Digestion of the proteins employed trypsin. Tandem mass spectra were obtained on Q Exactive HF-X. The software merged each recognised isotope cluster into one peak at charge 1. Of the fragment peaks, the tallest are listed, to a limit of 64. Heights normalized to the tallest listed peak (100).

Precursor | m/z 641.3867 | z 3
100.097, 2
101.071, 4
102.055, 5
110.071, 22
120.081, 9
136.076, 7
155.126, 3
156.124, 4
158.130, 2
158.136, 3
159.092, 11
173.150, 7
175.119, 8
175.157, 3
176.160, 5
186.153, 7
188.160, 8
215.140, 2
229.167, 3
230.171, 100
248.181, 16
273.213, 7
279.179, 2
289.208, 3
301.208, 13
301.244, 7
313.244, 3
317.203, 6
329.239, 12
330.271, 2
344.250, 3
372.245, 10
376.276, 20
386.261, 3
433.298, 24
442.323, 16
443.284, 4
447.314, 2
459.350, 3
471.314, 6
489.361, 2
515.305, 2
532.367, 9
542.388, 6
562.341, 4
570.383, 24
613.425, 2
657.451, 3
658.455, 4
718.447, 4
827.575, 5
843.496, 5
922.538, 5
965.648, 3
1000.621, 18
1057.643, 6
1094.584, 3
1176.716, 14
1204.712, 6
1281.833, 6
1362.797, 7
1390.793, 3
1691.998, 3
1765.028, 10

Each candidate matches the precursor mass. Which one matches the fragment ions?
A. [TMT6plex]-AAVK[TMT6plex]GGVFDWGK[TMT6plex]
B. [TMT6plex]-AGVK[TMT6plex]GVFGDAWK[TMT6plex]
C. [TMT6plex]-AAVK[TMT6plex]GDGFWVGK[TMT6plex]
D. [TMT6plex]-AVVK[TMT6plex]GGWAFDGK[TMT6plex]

Answer: C
b and y ions matched in the spectrum: 6 for A, 3 for B, 13 for C and 3 for D.

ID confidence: 99%
Fragment ions: y1 = 376.276, y2 = 433.298, y3 = 532.367, y4 = 718.447, y6 = 922.538, y8 = 1094.584, b1 = 301.208, b2 = 372.245, b3 = 471.314, b6 = 1000.621, b7 = 1057.643, b8 = 1204.712, b9 = 1390.793, a1 = 273.213, a2 = 344.250, a8 = 1176.716, a9 = 1362.797, imm(F) = 120.081, imm(W) = 159.092, whole tag = 230.171